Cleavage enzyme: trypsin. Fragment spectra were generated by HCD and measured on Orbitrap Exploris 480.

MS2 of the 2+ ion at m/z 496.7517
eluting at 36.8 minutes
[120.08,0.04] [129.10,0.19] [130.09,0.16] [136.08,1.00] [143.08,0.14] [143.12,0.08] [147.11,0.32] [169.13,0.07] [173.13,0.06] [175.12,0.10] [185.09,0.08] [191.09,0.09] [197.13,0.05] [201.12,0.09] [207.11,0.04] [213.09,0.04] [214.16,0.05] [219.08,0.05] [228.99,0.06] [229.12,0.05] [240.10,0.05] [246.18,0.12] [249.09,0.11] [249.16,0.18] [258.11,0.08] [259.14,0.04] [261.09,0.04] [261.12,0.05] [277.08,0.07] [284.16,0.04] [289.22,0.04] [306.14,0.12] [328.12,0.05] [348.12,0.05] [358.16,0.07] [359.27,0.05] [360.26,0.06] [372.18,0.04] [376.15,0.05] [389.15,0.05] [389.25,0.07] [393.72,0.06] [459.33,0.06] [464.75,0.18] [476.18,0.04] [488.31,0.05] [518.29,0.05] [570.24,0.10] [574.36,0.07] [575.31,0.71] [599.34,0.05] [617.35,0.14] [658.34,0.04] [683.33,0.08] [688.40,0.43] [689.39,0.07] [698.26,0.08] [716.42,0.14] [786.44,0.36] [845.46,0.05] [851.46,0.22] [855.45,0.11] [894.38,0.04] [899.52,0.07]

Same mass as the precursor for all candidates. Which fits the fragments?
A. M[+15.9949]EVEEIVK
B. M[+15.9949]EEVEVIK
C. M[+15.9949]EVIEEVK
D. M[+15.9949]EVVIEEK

Which one? A, M[+15.9949]EVEEIVK. The counts of b and y ions that match are 9 for A, 6 for B, 7 for C and 6 for D.

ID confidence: 99%
Matched peaks:
- y1, 147.11
- y2, 246.18
- y3, 359.27
- y4, 488.31
- y5, 617.35
- y6, 716.42
- y7, 845.46
- b2, 277.08
- b3, 376.15
- y1-H2O, 129.10
- y1-NH3, 130.09
- y5-H2O, 599.34
- b2-CH4SO, 213.09
- b6-CH4SO, 683.33
- a2, 249.09
- precursor-CH4SO++, 464.75
Another precursor seems to contribute: AAYLGELTR, charge 2, m/z 497.27; its peaks: b2 143.08, y1 175.12, b3 306.14, y3 389.25, y4 518.29, y5 575.31, y6 688.40, y7 851.46